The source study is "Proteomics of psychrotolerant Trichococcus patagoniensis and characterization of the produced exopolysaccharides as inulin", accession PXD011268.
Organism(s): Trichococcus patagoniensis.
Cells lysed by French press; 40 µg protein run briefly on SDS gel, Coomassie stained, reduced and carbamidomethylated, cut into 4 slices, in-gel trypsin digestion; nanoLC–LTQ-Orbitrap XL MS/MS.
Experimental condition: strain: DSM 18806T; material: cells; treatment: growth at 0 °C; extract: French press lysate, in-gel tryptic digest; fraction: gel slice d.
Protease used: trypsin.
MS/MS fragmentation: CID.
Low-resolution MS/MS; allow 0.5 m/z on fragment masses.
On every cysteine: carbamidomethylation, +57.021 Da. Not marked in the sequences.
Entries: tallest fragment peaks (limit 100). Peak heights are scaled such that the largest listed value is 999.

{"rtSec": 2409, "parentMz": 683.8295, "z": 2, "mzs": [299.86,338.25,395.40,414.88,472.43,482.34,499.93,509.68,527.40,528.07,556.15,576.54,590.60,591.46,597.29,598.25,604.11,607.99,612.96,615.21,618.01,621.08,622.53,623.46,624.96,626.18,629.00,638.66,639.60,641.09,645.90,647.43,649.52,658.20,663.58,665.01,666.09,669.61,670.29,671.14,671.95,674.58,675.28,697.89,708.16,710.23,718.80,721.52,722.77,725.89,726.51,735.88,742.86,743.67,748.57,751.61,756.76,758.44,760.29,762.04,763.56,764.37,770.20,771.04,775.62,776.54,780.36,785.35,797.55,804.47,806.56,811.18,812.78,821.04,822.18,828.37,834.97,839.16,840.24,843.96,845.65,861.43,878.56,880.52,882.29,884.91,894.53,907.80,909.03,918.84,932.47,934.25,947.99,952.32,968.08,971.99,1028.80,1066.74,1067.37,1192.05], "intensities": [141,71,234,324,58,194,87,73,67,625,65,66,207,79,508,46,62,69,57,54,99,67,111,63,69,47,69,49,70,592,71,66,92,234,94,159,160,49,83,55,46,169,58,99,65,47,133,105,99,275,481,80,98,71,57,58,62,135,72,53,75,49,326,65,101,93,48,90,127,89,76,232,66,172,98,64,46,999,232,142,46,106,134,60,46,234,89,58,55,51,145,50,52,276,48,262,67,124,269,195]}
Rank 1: DALDILEDSGYR (99%)
Protein match: CBS domain-containing protein (C8U37_11751, A0A2T5IF51)
Location: 24-35
Taxon: Trichococcus patagoniensis
Neutral mass: 1365.644 Da
Stretches of unproven order: D1-A2, D8-R12
Peak assignments:
ion	m/z
b3	299.86
b4	414.88
b5	528.07
y10²⁺	590.60
y5	597.29
y5 13C	598.25
b6	641.09
p-H2O²⁺	674.58
y6-H2O	708.16
y6	726.51
b7	770.20
b7 13C	771.04
y7	839.16
y7 13C	840.24
y8-H2O	934.25
y8	952.32
y9	1067.37